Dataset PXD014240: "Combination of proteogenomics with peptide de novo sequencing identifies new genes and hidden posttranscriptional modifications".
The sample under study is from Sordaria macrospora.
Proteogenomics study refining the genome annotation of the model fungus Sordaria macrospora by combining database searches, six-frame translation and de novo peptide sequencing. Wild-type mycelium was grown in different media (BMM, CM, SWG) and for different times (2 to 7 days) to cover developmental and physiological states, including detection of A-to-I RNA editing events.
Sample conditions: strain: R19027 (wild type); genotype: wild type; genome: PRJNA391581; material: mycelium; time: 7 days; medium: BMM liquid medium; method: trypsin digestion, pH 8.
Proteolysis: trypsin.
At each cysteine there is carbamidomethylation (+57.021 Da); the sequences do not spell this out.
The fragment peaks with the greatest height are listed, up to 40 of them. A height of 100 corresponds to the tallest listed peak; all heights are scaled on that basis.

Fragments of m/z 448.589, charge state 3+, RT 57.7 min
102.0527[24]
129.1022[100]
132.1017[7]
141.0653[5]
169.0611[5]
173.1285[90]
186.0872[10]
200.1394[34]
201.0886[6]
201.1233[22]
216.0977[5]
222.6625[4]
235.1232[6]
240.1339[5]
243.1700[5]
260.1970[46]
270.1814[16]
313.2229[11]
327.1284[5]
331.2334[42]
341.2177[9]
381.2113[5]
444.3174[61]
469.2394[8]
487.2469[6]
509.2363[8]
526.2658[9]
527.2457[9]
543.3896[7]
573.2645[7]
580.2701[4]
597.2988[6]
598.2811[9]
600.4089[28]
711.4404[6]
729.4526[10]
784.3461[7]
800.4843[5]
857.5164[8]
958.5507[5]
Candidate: SIANTGAEGVLAKL (almost certain, 99%)
PTMs: none
Molecular formula: C58H102N16O20
Monoisotopic mass: 1342.7456 Da
Backbone bonds with an ion: 11 of 13
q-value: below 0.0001
Source protein: Thioredoxin peroxidase (SMACR_02880, A0A8S8ZX63)
Organism: Sordaria macrospora
Neutral mass: 1342.745 Da
Assigned peaks: y1 = 132.1017, a2 = 173.1285, internal AN = 186.0872, internal AK = 200.1394, internal AE = 201.0886, b2 = 201.1233, internal NT = 216.0977, y4²⁺ = 222.6625, y2-NH3 = 243.1700, y2 = 260.1970, internal GVL = 270.1814, y3-H2O = 313.2229, y3 = 331.2334, internal GVLA = 341.2177, y4 = 444.3174, b5-H2O = 469.2394, b5 = 487.2469, b6-H2O = 526.2658, b6-NH3 = 527.2457, y5 = 543.3896, b7-H2O = 597.2988, b7-NH3 = 598.2811, y6 = 600.4089, y7-H2O = 711.4404, y7 = 729.4526, b9-NH3 = 784.3461, y8 = 800.4843, y9 = 857.5164, y10 = 958.5507